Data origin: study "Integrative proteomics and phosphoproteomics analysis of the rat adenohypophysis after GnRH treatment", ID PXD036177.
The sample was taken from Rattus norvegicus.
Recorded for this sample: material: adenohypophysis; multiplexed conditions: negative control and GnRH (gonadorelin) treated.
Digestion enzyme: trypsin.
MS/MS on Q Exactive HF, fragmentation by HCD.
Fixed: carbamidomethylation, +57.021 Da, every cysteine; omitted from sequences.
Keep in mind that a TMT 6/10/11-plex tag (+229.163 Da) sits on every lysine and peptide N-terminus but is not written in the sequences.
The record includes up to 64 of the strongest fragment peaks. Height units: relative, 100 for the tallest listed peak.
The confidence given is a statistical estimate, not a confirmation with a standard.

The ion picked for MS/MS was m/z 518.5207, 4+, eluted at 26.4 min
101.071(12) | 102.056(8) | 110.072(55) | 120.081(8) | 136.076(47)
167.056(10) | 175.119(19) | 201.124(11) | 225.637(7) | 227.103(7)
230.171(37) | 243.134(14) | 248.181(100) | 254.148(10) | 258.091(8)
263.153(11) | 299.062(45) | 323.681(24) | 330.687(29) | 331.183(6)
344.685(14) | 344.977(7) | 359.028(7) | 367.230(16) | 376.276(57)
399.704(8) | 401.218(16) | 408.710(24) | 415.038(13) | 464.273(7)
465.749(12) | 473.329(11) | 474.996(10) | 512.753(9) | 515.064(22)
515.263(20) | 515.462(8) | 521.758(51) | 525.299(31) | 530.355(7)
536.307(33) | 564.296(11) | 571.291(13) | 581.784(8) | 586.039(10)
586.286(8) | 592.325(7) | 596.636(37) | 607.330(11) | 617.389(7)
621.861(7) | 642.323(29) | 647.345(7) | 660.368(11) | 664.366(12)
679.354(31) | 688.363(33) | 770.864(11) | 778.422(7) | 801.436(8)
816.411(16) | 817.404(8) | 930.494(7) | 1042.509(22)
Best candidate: HTGYLEVPEHSQAAFR (almost certain, 99%)
Formula: C90[13C]4H140N25[15N]O27 | Backbone bonds with an ion: 9 of 15 | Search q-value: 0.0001 | Protein: tRNA methyltransferase 10 homolog C (Trmt10c, Q5U2R4) | Measured neutral mass: 2070.054 Da | Order not shown by the fragments: T2-G3, L5-E6, P8-E9, Q12-F15
Explained peaks: 175.119 (y1 +R); 592.325 (y5); 679.354 (y6 +S); 816.411 (y7 +H); 408.710 (y7²⁺); 1042.509 (y9 +PE); 521.758 (y9²⁺); 571.291 (y10²⁺ +V); 367.230 (b1 +H); 525.299 (b3 +TG); 263.153 (b3²⁺); 688.363 (b4 +Y); 344.685 (b4²⁺); 930.494 (b6 +LE); 465.749 (b6²⁺); 399.704 (y7-H2O²⁺); 512.753 (y9-H2O²⁺); 225.637 (b2-H2O²⁺); 254.148 (b3-H2O²⁺); 660.368 (a4); 101.071 (immonium Q); 102.056 (immonium E); 110.072 (immonium H); 120.081 (immonium F); 136.076 (immonium Y); 230.171 (whole tag)